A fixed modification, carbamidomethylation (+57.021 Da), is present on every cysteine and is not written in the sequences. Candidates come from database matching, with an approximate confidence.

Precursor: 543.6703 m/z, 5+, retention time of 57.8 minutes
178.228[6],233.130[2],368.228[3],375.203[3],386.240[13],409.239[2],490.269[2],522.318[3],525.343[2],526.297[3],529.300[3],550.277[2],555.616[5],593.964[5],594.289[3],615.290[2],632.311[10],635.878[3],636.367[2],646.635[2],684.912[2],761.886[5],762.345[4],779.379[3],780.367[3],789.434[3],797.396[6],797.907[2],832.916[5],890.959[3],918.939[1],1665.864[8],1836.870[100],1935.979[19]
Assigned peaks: y12++ (761.89) | y13++ +A (797.40) | y14++ +A (832.92) | y14+++ (555.62) | y15+++ +D (593.96) | y16 +G (1836.87) | y16++ (918.94) | y17 +V (1935.98) | b3 +INF (375.20) | b5 +QE (632.31) | b6 +F (779.38) | b6-NH3 (762.35)
Proposed peptide: INFQEFVGDAASHHDKEWLITEK
Posterior probability: 90%
Modified residues: none | Molecular formula: C123H180N32O38 | Error: +0.5 ppm | Cleavages seen: 8 of 22 | Species: Drosophila melanogaster | Observed mass: 2713.315 Da

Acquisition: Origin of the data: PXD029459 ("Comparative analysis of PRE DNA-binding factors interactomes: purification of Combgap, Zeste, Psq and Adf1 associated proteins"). Sample source (organism): Drosophila melanogaster. Affinity purification coupled to mass spectrometry was used to identify proteins associated with four Polycomb Response Element DNA-binding factors (Combgap, Psq, Zeste and Adf1) in Drosophila. Nuclear extracts from S2 cells were immunoprecipitated with polyclonal antibodies against each factor or with non-immune rabbit IgG as a control, each in triplicate. Experimental condition: strain: S2 cells; material: nuclear extract; extract: immunoprecipitation eluate. Digestion enzyme: trypsin. Recorded on Orbitrap Fusion Lumos.